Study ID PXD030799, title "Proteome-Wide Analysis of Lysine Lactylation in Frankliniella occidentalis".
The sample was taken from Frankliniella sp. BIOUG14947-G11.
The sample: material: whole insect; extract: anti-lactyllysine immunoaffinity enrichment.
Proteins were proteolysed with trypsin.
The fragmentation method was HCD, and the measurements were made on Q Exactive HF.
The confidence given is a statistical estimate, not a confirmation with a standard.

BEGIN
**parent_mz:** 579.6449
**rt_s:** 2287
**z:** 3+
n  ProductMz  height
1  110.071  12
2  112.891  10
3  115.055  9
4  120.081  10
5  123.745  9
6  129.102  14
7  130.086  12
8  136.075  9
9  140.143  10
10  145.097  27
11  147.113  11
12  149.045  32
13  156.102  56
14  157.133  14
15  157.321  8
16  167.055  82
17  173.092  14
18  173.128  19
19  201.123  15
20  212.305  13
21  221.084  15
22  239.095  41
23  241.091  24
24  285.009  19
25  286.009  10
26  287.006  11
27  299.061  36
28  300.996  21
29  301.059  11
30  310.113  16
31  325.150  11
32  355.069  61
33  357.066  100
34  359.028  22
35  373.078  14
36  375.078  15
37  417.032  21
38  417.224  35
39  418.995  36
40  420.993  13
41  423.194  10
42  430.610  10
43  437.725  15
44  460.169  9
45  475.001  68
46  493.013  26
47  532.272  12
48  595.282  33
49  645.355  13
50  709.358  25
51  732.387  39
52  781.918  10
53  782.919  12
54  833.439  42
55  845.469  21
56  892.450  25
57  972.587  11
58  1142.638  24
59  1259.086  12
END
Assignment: ATGDHLPK[Lactyl]LSLEQQK
Match confidence: highly likely
PTMs: lactylation on K8 | Elemental formula: C75H125N21O26 | Backbone bonds with an ion: 8 of 14 | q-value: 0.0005 | Source protein: Flexible cuticle protein 12-like (LOC127751047, A0A9C6X6H5) | Precursor neutral mass: 1735.913 Da | Order taken from the database: G3-L6, P7-K8, E12-Q14
Peak labels:
mz,ion
110.071,immonium H
129.102,y1-H2O
130.086,y1-NH3
145.097,a2
147.113,y1
173.092,b2
310.113,internal GDH
423.194,internal GDHL
437.725,b8-H2O++
532.272,y4
595.282,b6
645.355,y5
732.387,y6
782.919,y13++
833.439,y14++
845.469,y7
892.450,b8
1142.638,y9